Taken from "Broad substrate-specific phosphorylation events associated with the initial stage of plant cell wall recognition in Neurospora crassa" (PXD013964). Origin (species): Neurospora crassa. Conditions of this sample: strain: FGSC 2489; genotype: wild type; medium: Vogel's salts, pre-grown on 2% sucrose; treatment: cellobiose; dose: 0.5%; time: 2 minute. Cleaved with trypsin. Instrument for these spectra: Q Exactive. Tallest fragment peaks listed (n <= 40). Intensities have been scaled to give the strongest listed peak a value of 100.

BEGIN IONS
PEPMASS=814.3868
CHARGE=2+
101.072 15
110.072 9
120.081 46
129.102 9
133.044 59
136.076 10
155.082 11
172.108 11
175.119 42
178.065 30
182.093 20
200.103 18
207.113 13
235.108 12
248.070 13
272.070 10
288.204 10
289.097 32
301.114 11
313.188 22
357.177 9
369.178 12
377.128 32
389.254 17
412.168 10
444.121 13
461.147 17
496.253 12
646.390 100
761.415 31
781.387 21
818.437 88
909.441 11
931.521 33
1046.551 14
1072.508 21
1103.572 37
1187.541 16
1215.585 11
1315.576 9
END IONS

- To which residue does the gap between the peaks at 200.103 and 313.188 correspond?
  For a gap of 113.085, the match is leucine or isoleucine (L/I), with residue mass 113.084.

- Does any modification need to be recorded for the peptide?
  No modifications to list.

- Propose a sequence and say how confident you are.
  {"QAIQDYQGVESSFR": "almost certain, 99%"}

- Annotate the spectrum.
  y1 +R 175.119, y4 +SSF 496.253, y7 +GVE 781.387, y8 +Q 909.441, y9 +Y 1072.508, y10 +D 1187.541, b2 +QA 200.103, b3 +I 313.188, b2-H2O 182.093, a1 101.072, a2 172.108, internal-IQD 357.177, immonium F 120.081, immonium Y 136.076